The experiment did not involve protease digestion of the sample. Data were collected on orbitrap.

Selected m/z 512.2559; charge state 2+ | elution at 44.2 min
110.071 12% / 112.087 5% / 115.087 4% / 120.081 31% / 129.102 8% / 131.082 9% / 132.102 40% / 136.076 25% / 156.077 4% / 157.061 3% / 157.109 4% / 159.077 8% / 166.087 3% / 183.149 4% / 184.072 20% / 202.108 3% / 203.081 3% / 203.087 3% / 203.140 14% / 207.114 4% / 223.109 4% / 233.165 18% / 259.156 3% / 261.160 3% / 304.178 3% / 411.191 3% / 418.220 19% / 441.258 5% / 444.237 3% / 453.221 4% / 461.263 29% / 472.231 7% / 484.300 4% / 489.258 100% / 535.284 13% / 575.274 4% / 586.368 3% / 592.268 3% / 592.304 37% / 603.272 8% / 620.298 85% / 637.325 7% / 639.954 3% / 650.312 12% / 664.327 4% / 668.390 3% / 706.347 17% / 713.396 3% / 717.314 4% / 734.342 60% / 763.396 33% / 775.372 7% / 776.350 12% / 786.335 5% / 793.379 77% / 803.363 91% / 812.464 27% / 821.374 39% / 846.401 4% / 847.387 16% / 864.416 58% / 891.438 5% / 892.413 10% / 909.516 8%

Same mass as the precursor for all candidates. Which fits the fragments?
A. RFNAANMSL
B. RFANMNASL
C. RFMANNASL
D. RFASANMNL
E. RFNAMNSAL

E: RFNAMNSAL.

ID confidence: secure, 99%
Labelled peaks: y1 (132.102), y2 (203.140), b2 (304.178), b3 (418.220), b4 (489.258), b5 (620.298), b6 (734.342), b7 (821.374), b7 2+ (411.191), b8 (892.413), b4-NH3 (472.231), b5-NH3 (603.272), b6-NH3 (717.314), b7-H2O (803.363), a4 (461.263), a5 (592.304), a6 (706.347), a7 (793.379), a8 (864.416), internal SA-CO (131.082), internal SA (159.077), internal AM (203.087), imm(R-NH3) (112.087), imm(F) (120.081)